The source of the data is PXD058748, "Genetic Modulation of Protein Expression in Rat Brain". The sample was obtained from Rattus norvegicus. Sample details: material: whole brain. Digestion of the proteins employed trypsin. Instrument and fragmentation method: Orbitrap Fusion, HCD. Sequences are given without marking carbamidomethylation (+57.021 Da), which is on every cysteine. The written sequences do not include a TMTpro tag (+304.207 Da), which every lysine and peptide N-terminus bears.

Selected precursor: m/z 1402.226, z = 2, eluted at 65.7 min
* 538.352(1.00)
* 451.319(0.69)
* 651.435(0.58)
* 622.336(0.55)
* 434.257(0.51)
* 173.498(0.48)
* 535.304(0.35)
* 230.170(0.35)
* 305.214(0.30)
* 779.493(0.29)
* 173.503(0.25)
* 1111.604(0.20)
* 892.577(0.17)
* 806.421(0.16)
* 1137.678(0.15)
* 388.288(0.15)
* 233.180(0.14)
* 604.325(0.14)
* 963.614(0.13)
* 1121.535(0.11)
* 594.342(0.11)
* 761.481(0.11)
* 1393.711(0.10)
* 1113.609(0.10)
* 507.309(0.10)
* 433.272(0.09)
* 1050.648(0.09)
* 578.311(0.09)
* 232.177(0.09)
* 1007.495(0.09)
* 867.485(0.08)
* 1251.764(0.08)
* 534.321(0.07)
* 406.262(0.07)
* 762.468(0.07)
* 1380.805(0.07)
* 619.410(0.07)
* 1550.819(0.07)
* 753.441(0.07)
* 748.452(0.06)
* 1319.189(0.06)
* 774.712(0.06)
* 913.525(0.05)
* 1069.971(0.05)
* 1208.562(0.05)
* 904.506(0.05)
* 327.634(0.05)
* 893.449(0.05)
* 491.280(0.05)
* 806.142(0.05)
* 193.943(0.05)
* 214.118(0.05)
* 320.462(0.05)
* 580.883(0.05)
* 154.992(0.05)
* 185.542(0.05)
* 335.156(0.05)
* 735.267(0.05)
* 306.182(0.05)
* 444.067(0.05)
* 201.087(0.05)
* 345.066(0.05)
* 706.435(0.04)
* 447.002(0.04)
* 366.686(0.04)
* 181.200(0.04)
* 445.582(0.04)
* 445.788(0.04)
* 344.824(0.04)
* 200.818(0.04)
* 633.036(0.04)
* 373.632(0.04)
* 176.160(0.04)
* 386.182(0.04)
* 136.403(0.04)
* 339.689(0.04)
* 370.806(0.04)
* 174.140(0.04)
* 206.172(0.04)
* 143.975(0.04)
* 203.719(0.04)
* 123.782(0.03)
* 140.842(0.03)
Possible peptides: {"ETSPSSNNSSEELSSALQLSK": 0.99}
PTMs: only the fixed ones; Chemical formula: C104[13C]14H197N27[15N]4O46; Share of listed intensity explained: 58%; Bond coverage: 16 of 20; Organism: Rattus norvegicus
Fragment assignments:
ion	m/z
tag ion	305.21
a1	406.26
b1	434.26
y1	451.32
a2	507.31
b2	535.30
y2	538.35
a3	594.34
b3-H2O	604.33
b3	622.34
y3	651.44
y4-H2O	761.48
y4-NH3	762.47
y4	779.49
b5	806.42
y5	892.58
b6	893.45
y6	963.61
b7	1007.50
y7	1050.65
b8	1121.54
y8	1137.68
b9	1208.56
precursor-NH3 2+	1393.71